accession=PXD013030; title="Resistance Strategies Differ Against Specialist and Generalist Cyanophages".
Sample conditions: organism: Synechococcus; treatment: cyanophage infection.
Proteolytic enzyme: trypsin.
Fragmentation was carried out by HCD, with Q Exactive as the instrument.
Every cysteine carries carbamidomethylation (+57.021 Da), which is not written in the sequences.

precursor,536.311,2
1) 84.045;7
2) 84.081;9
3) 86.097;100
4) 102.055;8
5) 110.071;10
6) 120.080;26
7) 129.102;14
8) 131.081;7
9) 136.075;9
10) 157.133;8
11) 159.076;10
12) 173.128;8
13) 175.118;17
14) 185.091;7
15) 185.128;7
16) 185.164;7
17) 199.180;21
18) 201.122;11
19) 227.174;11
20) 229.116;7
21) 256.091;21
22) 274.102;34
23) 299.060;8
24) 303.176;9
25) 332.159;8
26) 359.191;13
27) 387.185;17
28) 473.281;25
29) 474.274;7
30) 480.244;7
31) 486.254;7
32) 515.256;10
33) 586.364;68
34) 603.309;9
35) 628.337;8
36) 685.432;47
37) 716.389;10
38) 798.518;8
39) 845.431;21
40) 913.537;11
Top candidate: ASDLVILNAR
Certainty: very high
Other contenders: none
Molecular formula: C46H82N14O15
Calculated mass: 1070.6084 Da
Bonds covered: 6 of 9
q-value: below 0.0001
Neutral mass: 1070.607 Da
Residues the ladder does not order: A1-S2, L7-A9
Labelled peaks:
1) 84.045;7 = unassigned
2) 84.081;9 = unassigned
3) 86.097;100 = imm(L/I)
4) 102.055;8 = unassigned
5) 110.071;10 = unassigned
6) 120.080;26 = unassigned
7) 129.102;14 = unassigned
8) 131.081;7 = a2
9) 136.075;9 = unassigned
10) 157.133;8 = unassigned
11) 159.076;10 = b2
12) 173.128;8 = unassigned
13) 175.118;17 = y1
14) 185.091;7 = unassigned
15) 185.128;7 = unassigned
16) 185.164;7 = unassigned
17) 199.180;21 = int IL-CO
18) 201.122;11 = int DL-CO
19) 227.174;11 = int IL
20) 229.116;7 = int DL
21) 256.091;21 = b3-H2O
22) 274.102;34 = b3
23) 299.060;8 = unassigned
24) 303.176;9 = unassigned
25) 332.159;8 = unassigned
26) 359.191;13 = a4
27) 387.185;17 = b4
28) 473.281;25 = y4
29) 474.274;7 = unassigned
30) 480.244;7 = unassigned
31) 486.254;7 = b5
32) 515.256;10 = unassigned
33) 586.364;68 = y5
34) 603.309;9 = unassigned
35) 628.337;8 = unassigned
36) 685.432;47 = y6
37) 716.389;10 = unassigned
38) 798.518;8 = y7
39) 845.431;21 = unassigned
40) 913.537;11 = y8